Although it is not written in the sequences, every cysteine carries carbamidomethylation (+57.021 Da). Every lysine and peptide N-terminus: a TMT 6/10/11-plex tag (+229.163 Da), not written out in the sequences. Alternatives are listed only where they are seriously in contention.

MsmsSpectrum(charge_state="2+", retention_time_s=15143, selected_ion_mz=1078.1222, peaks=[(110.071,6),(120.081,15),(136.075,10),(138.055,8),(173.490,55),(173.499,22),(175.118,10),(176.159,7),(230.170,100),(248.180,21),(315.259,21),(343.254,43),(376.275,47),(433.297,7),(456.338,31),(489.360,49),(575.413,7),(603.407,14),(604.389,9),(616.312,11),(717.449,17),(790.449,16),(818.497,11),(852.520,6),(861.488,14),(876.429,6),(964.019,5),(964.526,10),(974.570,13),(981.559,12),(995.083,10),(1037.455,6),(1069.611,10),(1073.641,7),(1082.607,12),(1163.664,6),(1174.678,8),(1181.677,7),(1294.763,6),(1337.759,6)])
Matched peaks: 230.170 -> tag ion, 489.360 -> y2, 376.275 -> y1, 343.254 -> b1, 456.338 -> b2, 315.259 -> a1, 717.449 -> b4, 790.449 -> y5, 120.081 -> F immonium, 603.407 -> b3, 861.488 -> y6, 974.570 -> y7, 1082.607 -> b7, 981.559 -> b6, 818.497 -> b5, 136.075 -> Y immonium, 964.526 -> b6-NH3, 1069.611 -> precursor-NH3^2+, 604.389 -> y3, 1174.678 -> y9, 575.413 -> a3, 1073.641 -> y8, 1181.677 -> b8, 1163.664 -> b8-H2O, 1337.759 -> y10, 1294.763 -> b9
Sequence: LLFNTYTVLAGEDLK
Reliability: 0.99
Could also be: none found
Modified residues: only the fixed ones | Chemical formula: C95[13C]8H165N19[15N]2O28 | Calculated mass: 2154.2342 Da | Precursor error: -2.0 ppm | Order not shown by the fragments: G11-E12

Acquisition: Organism: Sus scrofa domesticus. Sample details: strain: Large White; material: myocardial tissue. Proteins were subjected to digestion with trypsin. The fragmentation method was HCD, and the measurements were made on Orbitrap Fusion.